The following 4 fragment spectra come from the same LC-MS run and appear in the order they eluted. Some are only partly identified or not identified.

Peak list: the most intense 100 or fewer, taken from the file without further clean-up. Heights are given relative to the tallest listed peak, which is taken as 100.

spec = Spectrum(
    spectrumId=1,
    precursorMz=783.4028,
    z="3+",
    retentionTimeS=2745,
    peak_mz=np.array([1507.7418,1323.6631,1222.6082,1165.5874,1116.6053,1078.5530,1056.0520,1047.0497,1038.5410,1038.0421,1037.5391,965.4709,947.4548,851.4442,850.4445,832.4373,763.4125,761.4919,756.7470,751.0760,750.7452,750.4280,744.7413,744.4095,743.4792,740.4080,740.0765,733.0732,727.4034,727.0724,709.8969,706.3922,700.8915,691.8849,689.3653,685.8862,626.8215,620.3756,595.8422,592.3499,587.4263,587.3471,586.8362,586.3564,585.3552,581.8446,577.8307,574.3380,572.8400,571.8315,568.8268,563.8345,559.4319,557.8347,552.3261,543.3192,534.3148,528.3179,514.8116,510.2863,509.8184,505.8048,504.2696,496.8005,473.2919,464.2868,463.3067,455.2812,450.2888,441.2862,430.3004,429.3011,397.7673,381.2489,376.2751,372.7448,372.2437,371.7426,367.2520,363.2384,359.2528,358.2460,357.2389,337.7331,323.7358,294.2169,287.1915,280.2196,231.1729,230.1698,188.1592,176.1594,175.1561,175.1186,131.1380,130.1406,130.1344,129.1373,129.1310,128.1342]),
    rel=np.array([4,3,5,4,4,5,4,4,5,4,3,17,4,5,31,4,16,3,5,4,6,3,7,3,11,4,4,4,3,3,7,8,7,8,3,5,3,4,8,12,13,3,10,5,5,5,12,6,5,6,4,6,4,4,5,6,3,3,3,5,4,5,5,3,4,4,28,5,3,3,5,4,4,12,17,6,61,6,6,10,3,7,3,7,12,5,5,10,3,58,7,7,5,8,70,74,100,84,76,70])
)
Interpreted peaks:
* 376.2751 = y1 +K[TMT6plex]
* 463.3067 = y2 +S
* 592.3499 = y3 +E
* 706.3922 = y4 +N
* 763.4125 = y5 +G
* 850.4445 = y6 +S
* 965.4709 = y7 +D
* 1078.5530 = y8 +L
* 1165.5874 = y9 +S
* 1222.6082 = y10 +G
* 1323.6631 = y11 +T
* 1507.7418 = y13 +PS
* 587.4263 = b1 +[TMT6plex]-K[TMT6plex]
* 294.2169 = b1^2+
* 337.7331 = b2^2+ +S
* 574.3380 = y3-18
* 689.3653 = y4-17
* 832.4373 = y6-18
* 947.4548 = y7-18
* 743.4792 = b3-98
* 372.2437 = b3-98^2+
* 464.2868 = b5-98^2+
* 504.2696 = b5-18^2+
* 514.8116 = b6-98^2+
* 543.3192 = b7-98^2+
* 586.8362 = b8-98^2+
* 626.8215 = b8-18^2+
* 700.8915 = b10-98^2+
* 744.4095 = b11-98^2+
* 559.4319 = a1
* 750.7452 = precursor-98^3+
* 230.1698 = whole tag
* 128.1342 = reporter
* 129.1310 = reporter
* 129.1373 = reporter
* 130.1344 = reporter
* 130.1406 = reporter
* 131.1380 = reporter
* 231.1729 = whole tag 13C
* 372.7448 = b3-98^2+ 13C
* 751.0760 = precursor-98^3+ 13C
* 851.4442 = y6 13C
Interpretation: [TMT6plex]-K[TMT6plex]SS[Phospho]PSTGSLDSGNESK[TMT6plex], likely; else [TMT6plex]-K[TMT6plex]SSPS[Phospho]TGSLDSGNESK[TMT6plex], long shot
Organism: Homo sapiens
Precursor neutral mass: 2347.187 Da

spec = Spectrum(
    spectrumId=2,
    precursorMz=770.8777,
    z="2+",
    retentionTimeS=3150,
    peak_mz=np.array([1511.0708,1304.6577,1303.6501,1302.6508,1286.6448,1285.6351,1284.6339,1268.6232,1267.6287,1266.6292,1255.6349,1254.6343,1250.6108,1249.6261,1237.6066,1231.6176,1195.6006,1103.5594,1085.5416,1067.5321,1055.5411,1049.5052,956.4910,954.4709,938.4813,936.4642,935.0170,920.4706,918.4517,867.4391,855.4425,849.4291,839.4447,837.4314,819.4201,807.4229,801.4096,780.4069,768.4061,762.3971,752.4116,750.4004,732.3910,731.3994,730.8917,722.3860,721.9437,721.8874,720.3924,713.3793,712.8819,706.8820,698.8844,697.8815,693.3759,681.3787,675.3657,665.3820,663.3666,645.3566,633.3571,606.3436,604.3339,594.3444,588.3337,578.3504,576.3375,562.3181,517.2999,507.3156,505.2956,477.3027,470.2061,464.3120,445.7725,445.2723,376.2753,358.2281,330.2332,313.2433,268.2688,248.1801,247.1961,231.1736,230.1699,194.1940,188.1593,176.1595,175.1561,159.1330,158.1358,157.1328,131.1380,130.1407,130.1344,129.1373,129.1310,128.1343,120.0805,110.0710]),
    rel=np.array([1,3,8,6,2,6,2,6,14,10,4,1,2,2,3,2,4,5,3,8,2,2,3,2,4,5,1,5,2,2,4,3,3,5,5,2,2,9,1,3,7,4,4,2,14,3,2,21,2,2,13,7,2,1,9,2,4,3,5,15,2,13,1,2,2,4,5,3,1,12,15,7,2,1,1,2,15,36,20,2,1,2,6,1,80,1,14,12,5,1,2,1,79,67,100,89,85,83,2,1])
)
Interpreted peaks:
* 376.2753 = y1 +K[TMT6plex]
* 507.3156 = y2 +M
* 358.2281 = b1 +[TMT6plex]-Q
* 505.2956 = b2 +F
* 606.3436 = b3 +T
* 693.3759 = b4 +S
* 780.4069 = b5 +S
* 867.4391 = b6 +S
* 576.3375 = y3-98
* 663.3666 = y4-98
* 750.4004 = y5-98
* 837.4314 = y6-98
* 938.4813 = y7-98
* 1085.5416 = y8-98
* 588.3337 = b3-18
* 675.3657 = b4-18
* 762.3971 = b5-18
* 849.4291 = b6-18
* 936.4642 = b7-98
* 330.2332 = a1
* 477.3027 = a2
* 578.3504 = a3
* 665.3820 = a4
* 752.4116 = a5
* 839.4447 = a6
* 721.8874 = precursor-98^2+
* 120.0805 = imm. F
* 230.1699 = whole tag
* 128.1343 = reporter
* 129.1310 = reporter
* 129.1373 = reporter
* 130.1344 = reporter
* 130.1407 = reporter
* 131.1380 = reporter
* 231.1736 = whole tag 13C
* 722.3860 = precursor-98^2+ 13C
Interpretation: [TMT6plex]-QFTSSSS[Phospho]MK[TMT6plex], likely; else [TMT6plex]-QFTSSS[Phospho]SMK[TMT6plex], long shot; else [TMT6plex]-QFTSS[Phospho]SSMK[TMT6plex], long shot
Precursor neutral mass: 1539.741 Da

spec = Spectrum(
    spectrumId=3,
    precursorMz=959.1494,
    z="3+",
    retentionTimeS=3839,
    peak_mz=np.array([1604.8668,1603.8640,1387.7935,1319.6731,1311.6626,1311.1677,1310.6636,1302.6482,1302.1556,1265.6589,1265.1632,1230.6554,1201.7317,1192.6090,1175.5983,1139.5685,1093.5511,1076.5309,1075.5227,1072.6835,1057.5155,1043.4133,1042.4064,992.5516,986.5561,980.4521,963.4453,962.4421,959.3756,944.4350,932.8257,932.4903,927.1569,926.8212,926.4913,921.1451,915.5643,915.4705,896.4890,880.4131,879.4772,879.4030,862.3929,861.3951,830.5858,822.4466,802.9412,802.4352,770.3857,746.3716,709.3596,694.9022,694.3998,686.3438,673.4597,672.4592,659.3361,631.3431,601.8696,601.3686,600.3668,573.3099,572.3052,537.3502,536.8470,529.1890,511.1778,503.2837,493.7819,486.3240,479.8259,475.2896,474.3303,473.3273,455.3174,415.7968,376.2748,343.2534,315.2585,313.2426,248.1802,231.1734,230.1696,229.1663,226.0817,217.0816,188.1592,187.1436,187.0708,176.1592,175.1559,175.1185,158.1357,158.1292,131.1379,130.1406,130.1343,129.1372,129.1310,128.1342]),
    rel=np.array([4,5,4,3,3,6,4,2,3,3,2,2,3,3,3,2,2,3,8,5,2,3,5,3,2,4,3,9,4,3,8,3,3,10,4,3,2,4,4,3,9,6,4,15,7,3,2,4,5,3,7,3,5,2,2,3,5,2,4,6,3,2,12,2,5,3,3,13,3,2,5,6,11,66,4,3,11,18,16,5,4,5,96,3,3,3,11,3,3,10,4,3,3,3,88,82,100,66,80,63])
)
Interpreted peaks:
* 376.2748 = y1 +K[TMT6plex]
* 473.3273 = y2 +P
* 830.5858 = y3 +K[TMT6plex]
* 415.7968 = y3^2+
* 479.8259 = y4^2+ +Q
* 1072.6835 = y5 +N
* 536.8470 = y5^2+
* 1201.7317 = y6 +E
* 601.3686 = y6^2+
* 1387.7935 = y8 +GE
* 694.3998 = y8^2+
* 1603.8640 = y10 +SE
* 802.4352 = y10^2+
* 343.2534 = b1 +[TMT6plex]-L
* 503.2837 = b2 +C[Carbamidomethyl]
* 455.3174 = y2-18
* 572.3052 = b3-18
* 659.3361 = b4-98
* 746.3716 = b5-98
* 861.3951 = b6-98
* 962.4421 = b7-98
* 1042.4064 = b7-18
* 1075.5227 = b8-98
* 315.2585 = a1
* 475.2896 = a2
* 926.4913 = precursor-98^3+
* 187.0708 = int(EG)
* 217.0816 = int(DT)
* 486.3240 = int(QK[TMT6plex])
* 600.3668 = int(NQK[TMT6plex])
* 230.1696 = whole tag
* 128.1342 = reporter
* 129.1310 = reporter
* 129.1372 = reporter
* 130.1343 = reporter
* 130.1406 = reporter
* 131.1379 = reporter
* 231.1734 = whole tag 13C
* 474.3303 = y2 13C
* 537.3502 = y5^2+ 13C
* 573.3099 = b3-18 13C
* 601.8696 = y6^2+ 13C
* 694.9022 = y8^2+ 13C
* 802.9412 = y10^2+ 13C
* 862.3929 = b6-98 13C
* 926.8212 = precursor-98^3+ 13C
* 927.1569 = precursor-98^3+ 13C2
* 963.4453 = b7-98 13C
* 1043.4133 = b7-18 13C
* 1076.5309 = b8-98 13C
* 1604.8668 = y10 13C
Interpretation: [TMT6plex]-LC[Carbamidomethyl]SS[Phospho]SDTLVSEGEENQK[TMT6plex]PK[TMT6plex], toss-up; else [TMT6plex]-LC[Carbamidomethyl]SSS[Phospho]DTLVSEGEENQK[TMT6plex]PK[TMT6plex], long shot; else [TMT6plex]-LC[Carbamidomethyl]S[Phospho]SSDTLVSEGEENQK[TMT6plex]PK[TMT6plex], long shot
Organism: Homo sapiens
Precursor neutral mass: 2874.426 Da

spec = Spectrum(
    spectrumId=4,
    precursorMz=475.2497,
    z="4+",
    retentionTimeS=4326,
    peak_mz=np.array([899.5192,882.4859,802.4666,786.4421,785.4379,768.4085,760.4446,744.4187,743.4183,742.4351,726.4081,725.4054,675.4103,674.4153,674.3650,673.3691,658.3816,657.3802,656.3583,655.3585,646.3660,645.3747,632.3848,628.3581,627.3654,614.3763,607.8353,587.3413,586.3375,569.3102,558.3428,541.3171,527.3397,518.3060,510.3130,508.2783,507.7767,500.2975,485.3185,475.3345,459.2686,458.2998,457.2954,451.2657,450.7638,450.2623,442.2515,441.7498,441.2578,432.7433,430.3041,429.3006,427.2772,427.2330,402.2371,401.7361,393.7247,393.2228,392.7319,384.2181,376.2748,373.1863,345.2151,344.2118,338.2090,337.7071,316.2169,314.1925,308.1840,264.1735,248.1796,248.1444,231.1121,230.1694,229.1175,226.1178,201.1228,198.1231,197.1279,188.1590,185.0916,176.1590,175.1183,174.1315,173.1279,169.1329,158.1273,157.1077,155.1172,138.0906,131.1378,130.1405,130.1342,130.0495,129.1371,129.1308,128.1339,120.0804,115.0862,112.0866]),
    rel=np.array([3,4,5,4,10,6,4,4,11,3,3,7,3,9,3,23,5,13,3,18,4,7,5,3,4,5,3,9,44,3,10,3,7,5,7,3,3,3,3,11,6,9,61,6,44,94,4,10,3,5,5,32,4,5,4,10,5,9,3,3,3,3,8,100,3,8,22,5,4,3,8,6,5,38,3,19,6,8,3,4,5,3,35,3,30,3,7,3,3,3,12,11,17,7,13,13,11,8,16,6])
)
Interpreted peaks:
* 175.1183 = y1 +R
* 344.2118 = b1 +[TMT6plex]-N
* 457.2954 = b2 +L
* 586.3375 = b3 +E
* 673.3691 = b4 +S
* 157.1077 = y1-18
* 314.1925 = y2-17
* 427.2772 = y3-17
* 527.3397 = y4-98
* 264.1735 = y4-98^2+
* 337.7071 = y5-98^2+
* 802.4666 = y6-98
* 401.7361 = y6-98^2+
* 899.5192 = y7-98
* 450.2623 = y7-98^2+
* 507.7767 = y8-98^2+
* 607.8353 = y10-98^2+
* 569.3102 = b3-17
* 655.3585 = b4-18
* 316.2169 = a1
* 429.3006 = a2
* 558.3428 = a3
* 645.3747 = a4
* 173.1279 = int(SI-28)
* 198.1231 = int(PQ-28)
* 201.1228 = int(SI)
* 226.1178 = int(PQ)
* 229.1175 = int(ID)
* 373.1863 = int(PQF)
* 112.0866 = imm. R-17
* 120.0804 = imm. F
* 230.1694 = whole tag
* 128.1339 = reporter
* 129.1308 = reporter
* 129.1371 = reporter
* 130.1342 = reporter
* 130.1405 = reporter
* 131.1378 = reporter
* 174.1315 = int(SI-28) 13C
* 338.2090 = y5-98^2+ 13C
* 345.2151 = b1 13C
* 402.2371 = y6-98^2+ 13C
* 430.3041 = a2 13C
* 450.7638 = y7-98^2+ 13C
* 451.2657 = y7-98^2+ 13C2
* 458.2998 = b2 13C
* 508.2783 = y8-98^2+ 13C
* 587.3413 = b3 13C
* 656.3583 = b4-18 13C
Interpretation: [TMT6plex]-NLESIDPQFT[Phospho]IRR, near certain
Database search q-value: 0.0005
Organism: Homo sapiens
Precursor neutral mass: 1896.970 Da

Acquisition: The sample was obtained from Homo sapiens. The sample: material: biliary tract cancer cells; strain: KKU-213; time: 30 min; extract: Fe(III)-IMAC phosphopeptide enrichment. The protease used was trypsin. The experiment used Q Exactive as its mass spectrometer.